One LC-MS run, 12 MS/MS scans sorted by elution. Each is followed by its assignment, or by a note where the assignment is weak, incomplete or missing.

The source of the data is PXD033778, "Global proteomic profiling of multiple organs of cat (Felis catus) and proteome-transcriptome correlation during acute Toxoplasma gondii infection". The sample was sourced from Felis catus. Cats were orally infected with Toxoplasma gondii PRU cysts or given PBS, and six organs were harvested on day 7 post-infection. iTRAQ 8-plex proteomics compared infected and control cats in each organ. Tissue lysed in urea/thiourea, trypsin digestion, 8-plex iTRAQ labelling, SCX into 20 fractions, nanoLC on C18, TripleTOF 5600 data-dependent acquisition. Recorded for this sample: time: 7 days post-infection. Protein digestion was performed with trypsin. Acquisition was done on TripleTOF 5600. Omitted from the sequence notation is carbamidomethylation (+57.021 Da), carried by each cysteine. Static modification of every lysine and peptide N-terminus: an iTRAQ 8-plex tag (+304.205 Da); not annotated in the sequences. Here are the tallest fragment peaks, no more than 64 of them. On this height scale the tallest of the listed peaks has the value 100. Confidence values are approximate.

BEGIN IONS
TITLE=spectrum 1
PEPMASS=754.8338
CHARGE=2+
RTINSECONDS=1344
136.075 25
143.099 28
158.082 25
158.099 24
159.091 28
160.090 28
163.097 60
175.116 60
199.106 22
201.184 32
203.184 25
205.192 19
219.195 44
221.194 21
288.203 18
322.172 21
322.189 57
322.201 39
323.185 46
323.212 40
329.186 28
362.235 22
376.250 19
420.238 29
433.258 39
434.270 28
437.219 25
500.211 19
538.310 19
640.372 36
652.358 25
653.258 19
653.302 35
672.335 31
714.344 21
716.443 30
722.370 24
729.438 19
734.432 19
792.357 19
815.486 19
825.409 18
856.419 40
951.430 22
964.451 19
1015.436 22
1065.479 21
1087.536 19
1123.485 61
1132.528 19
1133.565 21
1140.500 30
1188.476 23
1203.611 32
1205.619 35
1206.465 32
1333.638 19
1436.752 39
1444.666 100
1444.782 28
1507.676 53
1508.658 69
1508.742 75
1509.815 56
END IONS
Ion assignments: 175.116 = y1+ +R; 322.189 = y2+ +F; 437.219 = y3+ +D; 1123.485 = b8-CH4SO+; 1508.658 = p+
Matches:
#1 TGM(ox)MDTDDFR [55%]
#2 TGMM(ox)DTDDFR [35%]
Localization is not certain.

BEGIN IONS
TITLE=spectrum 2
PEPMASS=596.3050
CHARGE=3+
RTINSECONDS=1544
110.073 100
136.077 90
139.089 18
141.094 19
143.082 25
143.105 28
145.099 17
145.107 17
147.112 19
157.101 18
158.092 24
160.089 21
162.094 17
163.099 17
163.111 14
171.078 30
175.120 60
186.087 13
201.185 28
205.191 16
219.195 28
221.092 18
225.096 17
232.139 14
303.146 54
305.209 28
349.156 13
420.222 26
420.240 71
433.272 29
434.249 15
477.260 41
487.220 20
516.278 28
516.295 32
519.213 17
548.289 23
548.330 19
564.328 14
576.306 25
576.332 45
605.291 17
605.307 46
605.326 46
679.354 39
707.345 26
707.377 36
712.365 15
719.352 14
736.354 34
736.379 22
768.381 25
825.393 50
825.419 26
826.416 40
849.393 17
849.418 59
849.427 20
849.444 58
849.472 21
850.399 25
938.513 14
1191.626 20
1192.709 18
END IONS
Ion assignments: -
Matches: unidentified

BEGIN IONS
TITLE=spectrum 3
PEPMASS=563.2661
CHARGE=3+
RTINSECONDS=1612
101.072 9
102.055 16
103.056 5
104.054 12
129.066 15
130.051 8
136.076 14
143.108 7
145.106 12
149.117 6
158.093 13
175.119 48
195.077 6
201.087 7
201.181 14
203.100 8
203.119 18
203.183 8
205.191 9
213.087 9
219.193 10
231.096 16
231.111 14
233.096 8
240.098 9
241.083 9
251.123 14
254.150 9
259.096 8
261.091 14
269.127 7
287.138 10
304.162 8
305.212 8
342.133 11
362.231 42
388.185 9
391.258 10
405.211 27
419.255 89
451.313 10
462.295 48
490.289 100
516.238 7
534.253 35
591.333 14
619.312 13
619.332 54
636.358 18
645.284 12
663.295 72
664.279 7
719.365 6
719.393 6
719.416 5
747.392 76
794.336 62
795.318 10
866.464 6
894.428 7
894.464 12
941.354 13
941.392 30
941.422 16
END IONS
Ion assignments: 175.119 = y1+ +R; 304.162 = y2+ +E; 405.211 = y3+ +T; 534.253 = y4+ +E; 663.295 = y5+ +E; 794.336 = y6+ +M; 362.231 = b1+ +G; 419.255 = b2+ +G; 490.289 = b3+ +A; 619.332 = b4+ +E; 747.392 = b5+ +Q; 894.464 = b6+ +F; 158.093 = y1-NH3+; 287.138 = y2-NH3+; 388.185 = y3-NH3+; 516.238 = y4-H2O+; 645.284 = y5-H2O+; 391.258 = a2+; 462.295 = a3+; 866.464 = a6+; 129.066 = GA internal; 201.087 = AE internal; 213.087 = ET-H2O internal; 231.096 = ET internal; 233.096 = ME-CO internal; 261.091 = ME internal; 101.072 = imm Q; 102.055 = imm E; 104.054 = imm M; 305.212 = intact tag
Matches:
#1 GGAEQFMEETER [99%]
Matched intensity: 70%
Bonds covered: 11 of 11
Residues the ladder does not order: none

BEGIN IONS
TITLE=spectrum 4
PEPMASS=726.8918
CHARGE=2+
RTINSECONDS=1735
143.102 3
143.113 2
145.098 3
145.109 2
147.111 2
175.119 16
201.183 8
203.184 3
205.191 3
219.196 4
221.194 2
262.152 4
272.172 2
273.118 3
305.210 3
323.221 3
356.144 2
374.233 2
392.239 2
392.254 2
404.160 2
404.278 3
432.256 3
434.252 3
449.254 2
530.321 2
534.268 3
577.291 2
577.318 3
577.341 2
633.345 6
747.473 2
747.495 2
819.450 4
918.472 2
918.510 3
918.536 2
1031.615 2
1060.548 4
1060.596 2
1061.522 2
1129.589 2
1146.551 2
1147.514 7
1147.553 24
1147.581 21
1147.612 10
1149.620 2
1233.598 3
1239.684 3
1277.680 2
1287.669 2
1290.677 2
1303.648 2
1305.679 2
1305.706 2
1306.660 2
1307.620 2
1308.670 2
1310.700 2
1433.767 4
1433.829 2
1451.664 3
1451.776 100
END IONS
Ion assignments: -
Matches: unassigned

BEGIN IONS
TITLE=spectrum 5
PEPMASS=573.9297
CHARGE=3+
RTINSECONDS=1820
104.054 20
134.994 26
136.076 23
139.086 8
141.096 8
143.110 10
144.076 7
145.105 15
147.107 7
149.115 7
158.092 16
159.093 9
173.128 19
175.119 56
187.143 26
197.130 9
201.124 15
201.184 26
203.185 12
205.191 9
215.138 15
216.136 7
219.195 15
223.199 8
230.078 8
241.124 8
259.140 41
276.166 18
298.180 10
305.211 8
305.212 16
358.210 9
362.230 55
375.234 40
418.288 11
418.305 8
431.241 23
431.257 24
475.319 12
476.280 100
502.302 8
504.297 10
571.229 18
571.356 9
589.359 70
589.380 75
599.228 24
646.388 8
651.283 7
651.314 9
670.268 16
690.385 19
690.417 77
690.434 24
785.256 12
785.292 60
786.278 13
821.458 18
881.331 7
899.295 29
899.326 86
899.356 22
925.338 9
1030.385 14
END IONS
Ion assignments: -
Matches: no reliable match

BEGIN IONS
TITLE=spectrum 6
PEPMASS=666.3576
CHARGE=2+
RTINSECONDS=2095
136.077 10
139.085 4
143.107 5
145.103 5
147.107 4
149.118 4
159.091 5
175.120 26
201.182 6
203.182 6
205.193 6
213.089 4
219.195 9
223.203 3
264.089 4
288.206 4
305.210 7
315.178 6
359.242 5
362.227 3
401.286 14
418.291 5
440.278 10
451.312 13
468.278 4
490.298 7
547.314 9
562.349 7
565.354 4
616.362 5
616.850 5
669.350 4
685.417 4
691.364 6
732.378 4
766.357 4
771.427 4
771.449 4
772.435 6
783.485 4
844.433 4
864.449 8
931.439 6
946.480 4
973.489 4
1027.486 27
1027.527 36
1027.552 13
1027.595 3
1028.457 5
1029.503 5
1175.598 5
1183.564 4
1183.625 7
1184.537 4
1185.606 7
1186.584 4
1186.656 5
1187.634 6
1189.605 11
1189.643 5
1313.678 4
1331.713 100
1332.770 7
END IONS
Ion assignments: 175.120 = y1+ +R; 288.206 = y2+ +L; 401.286 = y3+ +I; 864.449 = y7+; 468.278 = b1+ +Y; 669.350 = b3+ +SN; 931.439 = b5+ +FD; 1027.486 = b6-NH3+; 440.278 = a1+; 136.077 = imm Y; 305.210 = intact tag
Matches:
#1 YSNFDILR [45%]

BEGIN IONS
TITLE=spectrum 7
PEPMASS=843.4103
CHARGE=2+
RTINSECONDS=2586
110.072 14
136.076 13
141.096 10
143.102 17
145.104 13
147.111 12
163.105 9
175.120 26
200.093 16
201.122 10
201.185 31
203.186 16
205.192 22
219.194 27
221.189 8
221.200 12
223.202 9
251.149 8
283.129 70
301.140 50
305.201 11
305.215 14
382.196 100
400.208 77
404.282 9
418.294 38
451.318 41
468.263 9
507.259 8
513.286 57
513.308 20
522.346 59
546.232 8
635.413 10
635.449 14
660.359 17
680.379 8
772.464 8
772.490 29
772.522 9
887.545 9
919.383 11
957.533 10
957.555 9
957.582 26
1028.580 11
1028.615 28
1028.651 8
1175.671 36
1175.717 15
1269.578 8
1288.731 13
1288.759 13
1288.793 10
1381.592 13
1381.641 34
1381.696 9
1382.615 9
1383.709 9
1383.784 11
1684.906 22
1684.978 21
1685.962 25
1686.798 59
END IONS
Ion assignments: -
Matches: not identified

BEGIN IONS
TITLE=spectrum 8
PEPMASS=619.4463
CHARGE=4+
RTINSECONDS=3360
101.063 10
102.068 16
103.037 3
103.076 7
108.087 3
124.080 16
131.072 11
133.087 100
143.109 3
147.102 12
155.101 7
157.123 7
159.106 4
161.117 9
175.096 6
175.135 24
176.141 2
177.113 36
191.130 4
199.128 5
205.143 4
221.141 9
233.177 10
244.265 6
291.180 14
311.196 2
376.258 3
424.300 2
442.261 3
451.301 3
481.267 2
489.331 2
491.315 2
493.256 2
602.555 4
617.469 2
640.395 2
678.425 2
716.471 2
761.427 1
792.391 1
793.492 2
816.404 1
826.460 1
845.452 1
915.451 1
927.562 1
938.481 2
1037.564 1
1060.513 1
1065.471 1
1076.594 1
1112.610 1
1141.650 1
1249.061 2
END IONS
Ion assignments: -
Matches: unassigned

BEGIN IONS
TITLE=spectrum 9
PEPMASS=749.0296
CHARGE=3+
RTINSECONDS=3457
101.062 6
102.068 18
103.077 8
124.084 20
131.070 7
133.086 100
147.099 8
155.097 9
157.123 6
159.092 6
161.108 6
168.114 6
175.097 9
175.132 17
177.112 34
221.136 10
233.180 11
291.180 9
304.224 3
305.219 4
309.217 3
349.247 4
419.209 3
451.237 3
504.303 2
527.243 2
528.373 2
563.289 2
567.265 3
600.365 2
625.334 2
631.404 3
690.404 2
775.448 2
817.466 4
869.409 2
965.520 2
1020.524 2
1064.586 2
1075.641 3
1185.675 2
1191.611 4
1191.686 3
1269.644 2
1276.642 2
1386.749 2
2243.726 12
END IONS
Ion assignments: -
Matches: none found

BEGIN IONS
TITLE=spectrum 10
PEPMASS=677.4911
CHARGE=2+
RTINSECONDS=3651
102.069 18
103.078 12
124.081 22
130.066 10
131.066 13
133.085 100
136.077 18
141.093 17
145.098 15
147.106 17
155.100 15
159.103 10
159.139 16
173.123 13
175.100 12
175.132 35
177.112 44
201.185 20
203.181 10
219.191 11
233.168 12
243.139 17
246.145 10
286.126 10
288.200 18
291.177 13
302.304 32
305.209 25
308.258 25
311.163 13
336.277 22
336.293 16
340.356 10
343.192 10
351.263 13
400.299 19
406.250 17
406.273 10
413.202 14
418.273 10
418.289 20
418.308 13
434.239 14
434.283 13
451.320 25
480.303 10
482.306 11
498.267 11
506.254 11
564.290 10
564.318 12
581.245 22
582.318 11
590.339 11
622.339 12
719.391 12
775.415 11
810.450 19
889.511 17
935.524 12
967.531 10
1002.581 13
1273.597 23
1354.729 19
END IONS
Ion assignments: -
Matches: unknown

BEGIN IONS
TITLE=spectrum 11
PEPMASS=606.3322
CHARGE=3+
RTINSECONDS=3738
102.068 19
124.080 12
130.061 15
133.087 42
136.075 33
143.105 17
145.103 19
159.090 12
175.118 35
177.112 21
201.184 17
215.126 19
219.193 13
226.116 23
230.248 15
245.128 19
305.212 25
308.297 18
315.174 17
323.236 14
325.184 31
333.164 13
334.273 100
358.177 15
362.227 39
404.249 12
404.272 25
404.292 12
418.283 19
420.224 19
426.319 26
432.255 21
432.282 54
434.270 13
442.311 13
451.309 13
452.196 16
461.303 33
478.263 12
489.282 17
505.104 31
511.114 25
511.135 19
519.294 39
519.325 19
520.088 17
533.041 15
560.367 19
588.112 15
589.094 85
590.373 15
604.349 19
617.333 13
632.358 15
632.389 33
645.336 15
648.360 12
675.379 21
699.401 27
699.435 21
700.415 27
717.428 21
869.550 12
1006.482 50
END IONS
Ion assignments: 175.118 = y1+ +R; 432.255 = y4+ +VTG; 604.349 = y6+ +TA; 717.428 = y7+ +L; 632.389 = b3+ +VDL; 315.174 = y3-H2O+; 305.212 = intact tag
Matches:
#1 VDLPQDQLTAVTGR [90%]
Matched intensity: 11%
Bonds covered: 5 of 13
Residues the ladder does not order: V1-L3, P4-Q7, T9-A10, V11-G13

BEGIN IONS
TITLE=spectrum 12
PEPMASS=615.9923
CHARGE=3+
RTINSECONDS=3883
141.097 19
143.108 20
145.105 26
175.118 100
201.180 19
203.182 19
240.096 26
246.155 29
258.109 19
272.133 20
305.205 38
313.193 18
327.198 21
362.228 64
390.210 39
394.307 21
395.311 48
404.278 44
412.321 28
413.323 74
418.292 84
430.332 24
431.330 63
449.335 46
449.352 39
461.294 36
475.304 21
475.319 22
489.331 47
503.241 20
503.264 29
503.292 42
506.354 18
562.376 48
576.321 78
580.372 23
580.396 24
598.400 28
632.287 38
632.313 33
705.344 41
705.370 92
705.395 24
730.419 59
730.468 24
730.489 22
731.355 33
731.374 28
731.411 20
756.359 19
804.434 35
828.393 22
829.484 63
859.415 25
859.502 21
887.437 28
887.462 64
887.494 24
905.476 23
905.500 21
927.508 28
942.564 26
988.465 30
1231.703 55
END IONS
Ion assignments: -
Matches: unassigned